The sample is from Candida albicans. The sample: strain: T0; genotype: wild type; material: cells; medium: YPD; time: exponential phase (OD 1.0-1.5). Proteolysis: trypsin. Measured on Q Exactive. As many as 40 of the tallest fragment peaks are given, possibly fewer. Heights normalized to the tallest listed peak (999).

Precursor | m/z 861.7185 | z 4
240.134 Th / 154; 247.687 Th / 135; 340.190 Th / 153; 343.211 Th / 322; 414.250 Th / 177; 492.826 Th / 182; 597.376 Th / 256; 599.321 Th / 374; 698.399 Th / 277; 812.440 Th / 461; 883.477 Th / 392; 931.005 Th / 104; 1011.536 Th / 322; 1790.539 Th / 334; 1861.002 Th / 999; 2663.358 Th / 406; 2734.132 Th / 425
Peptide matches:
1. AALNKVPQIKPEDVDEIVFGGVLQANVGQAPAR, 90%
Chemical formula: C153H251N43O47; Mass error: -3.6 ppm; Species: Candida albicans
Fragment matches: b17 (1861.002), y8 (812.440), y9 (883.477), y6 (599.321), y10 (1011.536), y3 (343.211), y7 (698.399), b6 (597.376), y4 (414.250), internal-APA (240.134), b17++ (931.005)